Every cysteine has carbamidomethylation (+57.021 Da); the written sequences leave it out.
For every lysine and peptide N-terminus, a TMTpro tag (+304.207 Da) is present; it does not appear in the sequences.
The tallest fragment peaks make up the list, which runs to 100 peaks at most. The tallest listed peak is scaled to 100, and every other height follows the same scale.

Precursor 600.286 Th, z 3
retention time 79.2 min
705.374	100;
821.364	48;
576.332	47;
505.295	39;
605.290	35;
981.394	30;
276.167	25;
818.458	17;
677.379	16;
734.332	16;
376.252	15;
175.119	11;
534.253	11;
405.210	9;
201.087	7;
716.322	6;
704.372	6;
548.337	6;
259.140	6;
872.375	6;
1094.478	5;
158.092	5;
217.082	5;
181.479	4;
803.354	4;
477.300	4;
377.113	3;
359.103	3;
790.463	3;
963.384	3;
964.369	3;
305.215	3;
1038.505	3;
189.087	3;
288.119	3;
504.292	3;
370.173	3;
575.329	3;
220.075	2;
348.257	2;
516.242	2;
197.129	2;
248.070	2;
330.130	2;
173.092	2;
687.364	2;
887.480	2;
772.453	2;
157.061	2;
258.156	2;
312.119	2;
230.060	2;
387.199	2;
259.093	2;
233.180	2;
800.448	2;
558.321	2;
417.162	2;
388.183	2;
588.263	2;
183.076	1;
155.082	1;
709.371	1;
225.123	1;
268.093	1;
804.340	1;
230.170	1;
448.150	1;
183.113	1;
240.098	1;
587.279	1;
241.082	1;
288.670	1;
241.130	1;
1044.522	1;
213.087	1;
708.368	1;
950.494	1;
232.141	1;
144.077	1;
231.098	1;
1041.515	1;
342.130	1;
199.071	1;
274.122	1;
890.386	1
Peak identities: 175.119 = y1 +R | 276.167 = y2 +T | 405.210 = y3 +E | 534.253 = y4 +E | 605.290 = y5 +A | 734.332 = y6 +E | 821.364 = y7 +S | 981.394 = y8 +C | 1094.478 = y9 +L | 376.252 = b1 +A | 505.295 = b2 +E | 576.332 = b3 +A | 705.374 = b4 +E | 818.458 = b5 +L | 158.092 = y1-NH3 | 258.156 = y2-H2O | 259.140 = y2-NH3 | 387.199 = y3-H2O | 388.183 = y3-NH3 | 516.242 = y4-H2O | 587.279 = y5-H2O | 588.263 = y5-NH3 | 716.322 = y6-H2O | 803.354 = y7-H2O | 804.340 = y7-NH3 | 963.384 = y8-H2O | 964.369 = y8-NH3 | 558.321 = b3-H2O | 687.364 = b4-H2O | 800.448 = b5-H2O | 348.257 = a1 | 477.300 = a2 | 548.337 = a3 | 677.379 = a4 | 790.463 = a5 | 173.092 = int(EA-CO) | 183.076 = int(EA-H2O) | 189.087 = int(SE-CO) | 199.071 = int(SE-H2O) | 201.087 = int(EA) | 213.087 = int(ET-H2O) | 217.082 = int(SE) | 220.075 = int(CS-CO) | 230.060 = int(CS-H2O) | 231.098 = int(ET) | 241.082 = int(EE-H2O) | 248.070 = int(CS) | 259.093 = int(EE) | 274.122 = int(LC) | 288.119 = int(SEA) | 312.119 = int(EAE-H2O) | 330.130 = int(EAE) | 359.103 = int(CSE-H2O) | 377.113 = int(CSE) | 417.162 = int(SEAE) | 448.150 = int(CSEA) | 305.215 = tag ion
Ranked matches: {"AEAELCSEAEETR": "almost certain, 99%"}
PTMs: only the fixed ones
Chemical formula: C66[13C]7H120N18[15N]2O30S
Monoisotopic mass: 1797.8375 Da
Bond coverage: 12 of 12
Source protein: Myosin-14 (Myh14, Q6URW6)
Residues: 919-931
Species: Mus musculus
Observed mass: 1797.836 Da
Residues the ladder does not order: none

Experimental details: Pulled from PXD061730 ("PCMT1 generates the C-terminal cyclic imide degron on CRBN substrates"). Species in the dataset: Homo sapiens and Mus musculus. Conditions of this sample: run type: fraction series; material: hippocampus; tmt channels: wild type and Crbn knockout mice (4 each); fraction: 14. The digest was prepared with trypsin. For these measurements the instrument was Orbitrap Eclipse and fragmentation was done by HCD.